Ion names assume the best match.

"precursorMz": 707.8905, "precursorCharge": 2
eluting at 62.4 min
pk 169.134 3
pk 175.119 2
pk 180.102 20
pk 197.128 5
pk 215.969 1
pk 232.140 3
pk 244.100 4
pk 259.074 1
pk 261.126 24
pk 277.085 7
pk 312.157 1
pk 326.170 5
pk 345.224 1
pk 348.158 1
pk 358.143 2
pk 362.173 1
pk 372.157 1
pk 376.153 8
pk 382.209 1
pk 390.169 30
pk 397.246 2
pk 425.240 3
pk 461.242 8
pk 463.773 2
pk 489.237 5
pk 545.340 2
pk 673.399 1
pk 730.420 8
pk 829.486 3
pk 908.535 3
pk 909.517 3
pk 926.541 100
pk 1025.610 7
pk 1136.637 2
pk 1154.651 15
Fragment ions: [(175.119, "y1 +R"), (232.140, "y2 +G"), (345.224, "y3 +I"), (545.340, "y5 +SL"), (673.399, "y6 +Q"), (730.420, "y7 +G"), (829.486, "y8 +V"), (926.541, "y9 +P"), (463.773, "y9^2"), (1025.610, "y10 +V"), (1154.651, "y11 +E"), (261.126, "b2 +IM(ox)"), (390.169, "b3 +E"), (489.237, "b4 +V"), (908.535, "y9-H2O"), (909.517, "y9-NH3"), (1136.637, "y11-H2O"), (197.128, "b2-CH4SO"), (326.170, "b3-CH4SO"), (372.157, "b3-H2O"), (425.240, "b4-CH4SO"), (362.173, "a3"), (461.242, "a4"), (259.074, "internal-M(ox)E-H2O"), (277.085, "internal-M(ox)E"), (358.143, "internal-M(ox)EV-H2O"), (376.153, "internal-M(ox)EV"), (382.209, "internal-PVGQ")]
Suggested sequence: IM(ox)EVPVGQSLIGR (0.99)
Modified residues: oxidation on M2
Chemical formula: C61H107N17O19S
Error: +1.0 ppm
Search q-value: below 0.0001
Protein match: ATP synthase subunit alpha (atpA, P95787)
Residues: 94-106
Taxon: Streptococcus mutans
Observed mass: 1413.766 Da
Order taken from the database: I1-M2, S9-L10

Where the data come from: The specimen is from Streptococcus mutans serotype C. Experimental condition: material: cytoplasmic membrane; medium: Terleckyj defined medium; genotype: wild type. Peptides were produced with trypsin as the protease. Instrument for these spectra: Q Exactive HF.